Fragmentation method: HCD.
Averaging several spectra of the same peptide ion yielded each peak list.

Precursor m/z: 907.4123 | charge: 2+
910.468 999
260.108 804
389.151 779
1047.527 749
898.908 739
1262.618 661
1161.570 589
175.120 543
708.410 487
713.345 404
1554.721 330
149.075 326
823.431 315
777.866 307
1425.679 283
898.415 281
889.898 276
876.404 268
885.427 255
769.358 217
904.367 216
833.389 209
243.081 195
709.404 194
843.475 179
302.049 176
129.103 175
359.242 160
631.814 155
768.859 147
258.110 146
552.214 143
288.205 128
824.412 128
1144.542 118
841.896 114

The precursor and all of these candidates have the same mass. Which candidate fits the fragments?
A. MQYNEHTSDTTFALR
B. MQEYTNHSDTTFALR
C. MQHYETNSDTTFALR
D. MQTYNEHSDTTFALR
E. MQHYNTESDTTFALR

B, that is, MQEYTNHSDTTFALR.

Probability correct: 99%
Fragment assignments: 175.120 y1 | 288.205 y2 | 359.242 y3 | 708.410 y6 | 823.431 y7 | 910.468 y8 | 1047.527 y9 | 1161.570 y10 | 1262.618 y11 | 631.814 y11++ | 1425.679 y12 | 713.345 y12++ | 1554.721 y13 | 777.866 y13++ | 841.896 y14++ | 260.108 b2 | 389.151 b3 | 552.214 b4 | 904.367 b7 | 1144.542 y10-NH3 | 768.859 y13-H2O++ | 769.358 y13-NH3++ | 833.389 y14-NH3++ | 243.081 b2-NH3 | 898.415 precursor-H2O++ | 898.908 precursor-NH3++ | 258.110 internal-QE | 709.404 y6 isotope